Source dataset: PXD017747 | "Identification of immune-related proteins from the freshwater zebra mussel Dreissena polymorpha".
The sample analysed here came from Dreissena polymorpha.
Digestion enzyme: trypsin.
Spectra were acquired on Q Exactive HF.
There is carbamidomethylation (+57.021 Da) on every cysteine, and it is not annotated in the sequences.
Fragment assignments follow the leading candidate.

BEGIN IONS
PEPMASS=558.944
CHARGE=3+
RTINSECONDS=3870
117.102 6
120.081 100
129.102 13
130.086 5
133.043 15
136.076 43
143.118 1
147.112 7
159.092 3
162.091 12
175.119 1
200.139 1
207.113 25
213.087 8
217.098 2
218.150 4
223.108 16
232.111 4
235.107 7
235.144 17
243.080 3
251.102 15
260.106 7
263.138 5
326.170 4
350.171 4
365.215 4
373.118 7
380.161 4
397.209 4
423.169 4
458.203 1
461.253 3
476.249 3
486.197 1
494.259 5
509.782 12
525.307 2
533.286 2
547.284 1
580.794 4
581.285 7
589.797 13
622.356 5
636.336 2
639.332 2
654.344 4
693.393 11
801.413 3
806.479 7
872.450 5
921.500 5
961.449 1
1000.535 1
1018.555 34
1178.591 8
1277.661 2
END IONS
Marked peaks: 147.112 y1 +K; 218.150 y2 +A; 365.215 y3 +F; 494.259 y4 +E; 622.356 y5 +K; 693.393 y6 +A; 806.479 y7 +I; 921.500 y8 +D; 461.253 y8++; 1018.555 y9 +P; 509.782 y9++; 1178.591 y10 +C; 589.797 y10++; 1277.661 y11 +V; 639.332 y11++; 235.107 b2 +FS; 129.102 y1-H2O; 130.086 y1-NH3; 200.139 y2-H2O; 476.249 y4-H2O; 1000.535 y9-H2O; 580.794 y10-H2O++; 581.285 y10-NH3++; 217.098 b2-H2O; 380.161 b3-H2O; 207.113 a2; 213.087 internal PD; 223.108 internal SY-CO; 232.111 internal VC-CO; 235.144 internal YV-CO; 251.102 internal SY; 260.106 internal VC; 263.138 internal YV; 326.170 internal PDI; 350.171 internal SYV; 373.118 internal CPD; 397.209 internal PDIA; 423.169 internal YVC; 654.344 internal PDIAKE; 120.081 imm F; 133.043 imm C(cam); 136.076 imm Y
Possible peptides:
1. FSYVCPDIAKEFAK 99%
PTMs: only the fixed ones
Molecular formula: C78H115N17O22S
Monoisotopic mass: 1673.8123 Da
Matched intensity: 91%
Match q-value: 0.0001
Species: Dreissena polymorpha
Order not shown by the fragments: F1-S2